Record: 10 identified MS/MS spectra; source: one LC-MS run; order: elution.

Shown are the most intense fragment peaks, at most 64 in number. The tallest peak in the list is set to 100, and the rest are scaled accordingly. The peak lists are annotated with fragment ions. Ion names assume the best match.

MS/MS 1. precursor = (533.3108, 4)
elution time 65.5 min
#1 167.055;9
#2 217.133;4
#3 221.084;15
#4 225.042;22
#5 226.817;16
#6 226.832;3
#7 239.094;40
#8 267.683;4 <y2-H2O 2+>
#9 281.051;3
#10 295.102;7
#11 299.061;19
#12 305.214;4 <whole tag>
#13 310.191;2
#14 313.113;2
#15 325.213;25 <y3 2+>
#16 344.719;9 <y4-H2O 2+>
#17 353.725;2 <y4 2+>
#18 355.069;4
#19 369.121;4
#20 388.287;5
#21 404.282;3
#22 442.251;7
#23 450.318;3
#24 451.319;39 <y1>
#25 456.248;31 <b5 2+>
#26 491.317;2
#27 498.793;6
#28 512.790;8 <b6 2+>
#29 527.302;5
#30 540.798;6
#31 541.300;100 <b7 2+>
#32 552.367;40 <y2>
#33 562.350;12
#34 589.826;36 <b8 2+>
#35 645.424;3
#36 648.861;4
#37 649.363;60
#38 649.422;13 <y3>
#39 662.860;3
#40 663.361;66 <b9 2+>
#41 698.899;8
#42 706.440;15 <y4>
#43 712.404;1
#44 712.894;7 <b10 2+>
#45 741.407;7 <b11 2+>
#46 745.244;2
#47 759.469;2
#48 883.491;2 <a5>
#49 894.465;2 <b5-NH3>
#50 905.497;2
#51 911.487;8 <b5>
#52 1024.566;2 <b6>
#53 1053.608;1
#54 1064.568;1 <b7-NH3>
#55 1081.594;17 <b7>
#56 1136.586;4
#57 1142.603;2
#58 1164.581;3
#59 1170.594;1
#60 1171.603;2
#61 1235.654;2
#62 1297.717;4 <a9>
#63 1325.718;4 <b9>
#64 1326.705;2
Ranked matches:
  (tmtpro)-RYASEIGPFVGPTK(tmtpro)	0.99
Mods: a TMTpro tag on the N-terminus and a TMTpro tag on K14

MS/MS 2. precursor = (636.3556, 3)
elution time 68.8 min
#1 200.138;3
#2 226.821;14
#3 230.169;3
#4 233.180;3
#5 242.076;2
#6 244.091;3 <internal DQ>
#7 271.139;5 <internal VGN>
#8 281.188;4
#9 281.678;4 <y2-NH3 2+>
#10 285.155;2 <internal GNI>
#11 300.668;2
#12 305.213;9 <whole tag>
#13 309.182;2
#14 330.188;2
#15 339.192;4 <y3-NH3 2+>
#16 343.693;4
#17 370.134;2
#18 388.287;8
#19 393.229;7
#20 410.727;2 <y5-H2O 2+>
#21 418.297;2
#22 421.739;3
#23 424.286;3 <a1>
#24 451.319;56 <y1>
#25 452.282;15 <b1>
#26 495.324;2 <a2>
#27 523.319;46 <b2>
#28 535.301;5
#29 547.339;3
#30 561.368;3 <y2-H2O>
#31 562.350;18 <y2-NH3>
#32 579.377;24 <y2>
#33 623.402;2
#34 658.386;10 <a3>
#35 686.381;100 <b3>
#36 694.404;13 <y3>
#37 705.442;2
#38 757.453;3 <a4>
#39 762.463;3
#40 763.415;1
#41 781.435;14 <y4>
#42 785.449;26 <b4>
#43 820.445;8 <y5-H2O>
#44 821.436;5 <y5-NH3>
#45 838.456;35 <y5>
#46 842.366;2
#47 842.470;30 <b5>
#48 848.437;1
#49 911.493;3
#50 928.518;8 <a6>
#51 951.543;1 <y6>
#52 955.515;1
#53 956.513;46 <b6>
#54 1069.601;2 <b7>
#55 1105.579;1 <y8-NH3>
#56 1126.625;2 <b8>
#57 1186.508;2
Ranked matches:
  (tmtpro)-FAYVGNIGSDQK(tmtpro)	0.99
Mods: a TMTpro tag on the N-terminus and a TMTpro tag on K12

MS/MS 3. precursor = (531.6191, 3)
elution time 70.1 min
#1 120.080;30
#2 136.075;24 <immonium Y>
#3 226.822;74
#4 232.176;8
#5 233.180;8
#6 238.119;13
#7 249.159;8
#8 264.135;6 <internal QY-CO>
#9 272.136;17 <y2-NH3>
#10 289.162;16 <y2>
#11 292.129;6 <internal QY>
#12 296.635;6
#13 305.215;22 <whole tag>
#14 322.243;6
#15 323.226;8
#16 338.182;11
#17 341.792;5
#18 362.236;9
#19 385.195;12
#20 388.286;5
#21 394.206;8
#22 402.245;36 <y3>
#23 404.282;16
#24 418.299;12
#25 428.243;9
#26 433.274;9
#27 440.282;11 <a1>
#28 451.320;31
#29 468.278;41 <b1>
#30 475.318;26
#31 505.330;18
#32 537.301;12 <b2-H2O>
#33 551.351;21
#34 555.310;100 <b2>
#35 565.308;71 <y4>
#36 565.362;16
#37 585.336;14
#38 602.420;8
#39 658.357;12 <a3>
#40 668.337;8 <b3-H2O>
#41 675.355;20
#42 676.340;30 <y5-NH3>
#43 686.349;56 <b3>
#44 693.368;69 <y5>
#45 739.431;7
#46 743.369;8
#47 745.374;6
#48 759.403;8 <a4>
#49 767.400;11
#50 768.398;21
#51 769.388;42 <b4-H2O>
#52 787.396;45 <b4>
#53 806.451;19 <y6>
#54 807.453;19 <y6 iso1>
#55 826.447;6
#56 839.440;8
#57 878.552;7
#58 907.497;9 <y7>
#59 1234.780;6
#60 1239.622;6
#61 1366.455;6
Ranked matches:
  (tmtpro)-YSMTLQYLNR	0.99
Mods: a TMTpro tag on the N-terminus

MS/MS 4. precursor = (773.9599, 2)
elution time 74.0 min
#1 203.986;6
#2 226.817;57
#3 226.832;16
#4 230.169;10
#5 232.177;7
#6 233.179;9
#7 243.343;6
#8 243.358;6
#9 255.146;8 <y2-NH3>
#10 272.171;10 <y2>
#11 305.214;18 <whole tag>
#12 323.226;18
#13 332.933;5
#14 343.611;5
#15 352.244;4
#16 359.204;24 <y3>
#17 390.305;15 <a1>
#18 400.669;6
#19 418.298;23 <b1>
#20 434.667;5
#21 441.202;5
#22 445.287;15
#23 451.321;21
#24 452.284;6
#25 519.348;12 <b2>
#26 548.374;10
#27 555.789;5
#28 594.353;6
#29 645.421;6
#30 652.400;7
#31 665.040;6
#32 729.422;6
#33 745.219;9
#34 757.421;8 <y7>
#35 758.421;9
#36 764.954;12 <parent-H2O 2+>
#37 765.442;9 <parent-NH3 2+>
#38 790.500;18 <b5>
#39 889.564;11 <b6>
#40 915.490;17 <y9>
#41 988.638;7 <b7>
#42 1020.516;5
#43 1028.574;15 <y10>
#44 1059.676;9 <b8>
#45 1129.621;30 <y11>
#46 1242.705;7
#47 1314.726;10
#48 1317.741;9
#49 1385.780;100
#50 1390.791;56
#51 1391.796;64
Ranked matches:
  (tmtpro)-LTLSAVVAESPR	0.99
Mods: a TMTpro tag on the N-terminus

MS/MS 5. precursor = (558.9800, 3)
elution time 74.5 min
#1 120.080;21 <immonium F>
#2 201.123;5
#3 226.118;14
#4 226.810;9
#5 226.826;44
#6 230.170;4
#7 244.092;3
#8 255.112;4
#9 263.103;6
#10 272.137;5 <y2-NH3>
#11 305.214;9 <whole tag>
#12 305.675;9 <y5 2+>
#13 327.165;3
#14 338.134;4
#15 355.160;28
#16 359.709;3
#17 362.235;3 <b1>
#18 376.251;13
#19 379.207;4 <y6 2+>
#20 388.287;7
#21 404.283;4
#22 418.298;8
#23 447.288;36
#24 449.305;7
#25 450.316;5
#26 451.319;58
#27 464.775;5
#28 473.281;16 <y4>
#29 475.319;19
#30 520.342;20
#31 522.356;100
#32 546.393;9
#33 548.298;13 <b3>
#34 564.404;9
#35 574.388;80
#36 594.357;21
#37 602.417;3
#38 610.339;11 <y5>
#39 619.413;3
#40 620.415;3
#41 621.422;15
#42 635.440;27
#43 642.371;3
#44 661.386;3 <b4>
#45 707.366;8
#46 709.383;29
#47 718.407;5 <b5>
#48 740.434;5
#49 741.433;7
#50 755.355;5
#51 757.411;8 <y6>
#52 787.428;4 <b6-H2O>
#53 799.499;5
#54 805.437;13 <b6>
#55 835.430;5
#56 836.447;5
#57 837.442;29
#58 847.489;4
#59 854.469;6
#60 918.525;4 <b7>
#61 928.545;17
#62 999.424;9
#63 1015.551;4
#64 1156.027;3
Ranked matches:
  (tmtpro)-GEGLGSLFHAINR	0.90
Mods: a TMTpro tag on the N-terminus

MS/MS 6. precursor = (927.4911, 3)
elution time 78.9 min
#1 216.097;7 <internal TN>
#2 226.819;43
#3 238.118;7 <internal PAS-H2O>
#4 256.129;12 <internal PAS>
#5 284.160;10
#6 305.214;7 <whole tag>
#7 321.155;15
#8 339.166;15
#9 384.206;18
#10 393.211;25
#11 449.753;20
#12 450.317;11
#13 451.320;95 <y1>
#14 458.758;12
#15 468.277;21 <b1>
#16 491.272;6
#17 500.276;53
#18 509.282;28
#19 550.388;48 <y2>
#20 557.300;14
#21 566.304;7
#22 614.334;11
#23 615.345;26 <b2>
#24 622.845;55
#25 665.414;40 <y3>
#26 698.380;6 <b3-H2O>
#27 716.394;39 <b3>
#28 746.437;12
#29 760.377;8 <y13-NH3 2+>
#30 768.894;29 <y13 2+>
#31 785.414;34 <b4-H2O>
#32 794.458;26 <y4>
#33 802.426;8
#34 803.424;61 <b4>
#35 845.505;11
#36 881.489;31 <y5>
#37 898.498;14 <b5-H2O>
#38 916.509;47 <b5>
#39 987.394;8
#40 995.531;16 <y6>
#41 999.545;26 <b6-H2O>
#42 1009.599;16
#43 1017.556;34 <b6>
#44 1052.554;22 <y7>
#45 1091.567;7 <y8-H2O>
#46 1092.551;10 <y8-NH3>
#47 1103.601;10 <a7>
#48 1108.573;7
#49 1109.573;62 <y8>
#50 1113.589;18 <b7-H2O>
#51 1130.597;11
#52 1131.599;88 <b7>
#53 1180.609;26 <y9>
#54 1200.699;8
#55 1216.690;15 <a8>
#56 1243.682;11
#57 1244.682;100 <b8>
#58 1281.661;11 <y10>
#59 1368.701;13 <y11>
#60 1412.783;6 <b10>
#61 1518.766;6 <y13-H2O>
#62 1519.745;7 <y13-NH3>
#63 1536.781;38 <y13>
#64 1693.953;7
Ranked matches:
  (tmtpro)-YFTSLTNLPASTAGGNSEDVK(tmtpro)	0.99
Mods: a TMTpro tag on the N-terminus and a TMTpro tag on K21

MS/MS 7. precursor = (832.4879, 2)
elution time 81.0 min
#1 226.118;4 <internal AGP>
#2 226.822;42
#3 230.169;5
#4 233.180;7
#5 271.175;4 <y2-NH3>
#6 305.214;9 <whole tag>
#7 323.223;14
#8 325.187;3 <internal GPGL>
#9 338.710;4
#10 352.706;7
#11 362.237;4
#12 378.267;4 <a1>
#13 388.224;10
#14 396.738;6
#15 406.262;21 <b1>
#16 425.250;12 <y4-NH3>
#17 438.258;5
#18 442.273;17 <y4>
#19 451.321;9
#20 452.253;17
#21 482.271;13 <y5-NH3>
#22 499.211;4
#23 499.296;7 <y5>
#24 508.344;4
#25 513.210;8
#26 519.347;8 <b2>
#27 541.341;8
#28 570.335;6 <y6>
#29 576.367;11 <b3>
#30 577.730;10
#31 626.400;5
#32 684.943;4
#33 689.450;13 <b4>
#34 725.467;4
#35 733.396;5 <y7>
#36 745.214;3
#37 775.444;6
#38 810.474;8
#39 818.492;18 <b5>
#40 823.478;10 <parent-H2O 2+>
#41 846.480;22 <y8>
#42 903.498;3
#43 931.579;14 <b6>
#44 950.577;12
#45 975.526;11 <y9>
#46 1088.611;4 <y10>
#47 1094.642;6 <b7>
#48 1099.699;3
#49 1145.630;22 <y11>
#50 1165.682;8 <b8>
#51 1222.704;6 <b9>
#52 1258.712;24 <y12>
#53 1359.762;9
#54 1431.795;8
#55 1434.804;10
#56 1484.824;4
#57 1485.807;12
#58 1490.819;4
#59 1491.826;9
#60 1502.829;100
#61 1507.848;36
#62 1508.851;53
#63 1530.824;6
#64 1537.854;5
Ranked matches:
  (tmtpro)-TLGIELYAGPGLR	0.99
Mods: a TMTpro tag on the N-terminus

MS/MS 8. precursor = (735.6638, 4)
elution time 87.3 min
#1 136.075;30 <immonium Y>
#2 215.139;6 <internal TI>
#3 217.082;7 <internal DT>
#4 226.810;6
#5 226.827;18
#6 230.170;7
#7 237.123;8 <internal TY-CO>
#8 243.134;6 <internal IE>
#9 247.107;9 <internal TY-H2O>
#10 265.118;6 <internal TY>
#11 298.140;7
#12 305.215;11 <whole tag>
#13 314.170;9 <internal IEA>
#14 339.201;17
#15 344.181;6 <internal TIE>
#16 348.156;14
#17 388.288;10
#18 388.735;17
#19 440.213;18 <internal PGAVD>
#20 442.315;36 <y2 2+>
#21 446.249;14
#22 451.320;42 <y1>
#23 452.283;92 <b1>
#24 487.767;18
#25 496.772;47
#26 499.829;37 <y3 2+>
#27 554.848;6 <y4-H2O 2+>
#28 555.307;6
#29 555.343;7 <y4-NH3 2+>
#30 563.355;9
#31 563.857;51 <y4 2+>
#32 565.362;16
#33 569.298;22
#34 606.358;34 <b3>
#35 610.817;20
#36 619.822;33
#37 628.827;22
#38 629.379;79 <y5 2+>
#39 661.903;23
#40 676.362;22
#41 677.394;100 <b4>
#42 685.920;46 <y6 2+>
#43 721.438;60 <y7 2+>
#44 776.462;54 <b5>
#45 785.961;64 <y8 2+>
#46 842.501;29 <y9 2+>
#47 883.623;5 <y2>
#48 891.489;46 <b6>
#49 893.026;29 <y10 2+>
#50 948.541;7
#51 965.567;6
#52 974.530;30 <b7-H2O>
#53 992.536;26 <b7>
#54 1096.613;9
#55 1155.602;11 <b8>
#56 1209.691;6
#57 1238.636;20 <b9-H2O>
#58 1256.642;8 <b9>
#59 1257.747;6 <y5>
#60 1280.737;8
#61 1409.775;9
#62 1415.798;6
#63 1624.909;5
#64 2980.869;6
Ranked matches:
  (tmtpro)-FPGAVDTYTIEALMQDK(tmtpro)K(tmtpro)	0.99
Mods: a TMTpro tag on the N-terminus, a TMTpro tag on K17 and a TMTpro tag on K18

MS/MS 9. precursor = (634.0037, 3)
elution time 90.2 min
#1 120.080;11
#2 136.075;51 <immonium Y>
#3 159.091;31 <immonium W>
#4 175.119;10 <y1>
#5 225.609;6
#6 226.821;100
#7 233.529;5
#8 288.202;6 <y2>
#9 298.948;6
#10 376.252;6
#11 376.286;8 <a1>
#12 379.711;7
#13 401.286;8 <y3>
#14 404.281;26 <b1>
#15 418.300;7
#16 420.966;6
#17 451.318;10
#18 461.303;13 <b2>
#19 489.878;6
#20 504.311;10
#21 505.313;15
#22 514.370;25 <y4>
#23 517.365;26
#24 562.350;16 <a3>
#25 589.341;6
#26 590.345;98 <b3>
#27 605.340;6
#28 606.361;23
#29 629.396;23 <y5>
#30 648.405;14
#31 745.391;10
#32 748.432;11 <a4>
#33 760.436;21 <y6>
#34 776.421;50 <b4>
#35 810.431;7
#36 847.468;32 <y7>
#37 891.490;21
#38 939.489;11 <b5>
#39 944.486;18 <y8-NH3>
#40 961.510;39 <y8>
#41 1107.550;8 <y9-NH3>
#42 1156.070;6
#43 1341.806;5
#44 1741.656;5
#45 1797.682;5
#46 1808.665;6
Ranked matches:
  (tmtpro)-VGEWYNSMDLLLR	0.99
Mods: a TMTpro tag on the N-terminus

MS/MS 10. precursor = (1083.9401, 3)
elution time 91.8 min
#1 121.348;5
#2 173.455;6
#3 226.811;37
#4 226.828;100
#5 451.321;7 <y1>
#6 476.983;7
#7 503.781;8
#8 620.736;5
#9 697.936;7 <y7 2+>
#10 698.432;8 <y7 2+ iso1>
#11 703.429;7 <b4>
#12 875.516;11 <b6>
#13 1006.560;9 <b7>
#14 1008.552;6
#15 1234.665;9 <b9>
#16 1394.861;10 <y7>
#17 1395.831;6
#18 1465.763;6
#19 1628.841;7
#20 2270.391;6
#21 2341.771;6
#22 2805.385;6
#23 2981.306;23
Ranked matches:
  (tmtpro)-GVLETAMLDVMYDIPSK(tmtpro)NNVK(tmtpro)	0.90
Mods: a TMTpro tag on the N-terminus, a TMTpro tag on K17 and a TMTpro tag on K21

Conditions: Species: Bdellovibrio bacteriovorus HD100. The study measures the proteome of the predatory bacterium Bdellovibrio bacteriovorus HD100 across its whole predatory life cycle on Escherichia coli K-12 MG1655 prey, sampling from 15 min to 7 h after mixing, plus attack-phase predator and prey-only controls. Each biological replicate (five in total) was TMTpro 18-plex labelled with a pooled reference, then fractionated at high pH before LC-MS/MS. Experimental condition: strain: HD100 and K-12 MG1655; material: cell pellet; genotype: wild type; medium: Ca/HEPES buffer. The digesting enzyme was trypsin. Tandem mass spectra were obtained on Orbitrap Fusion Lumos.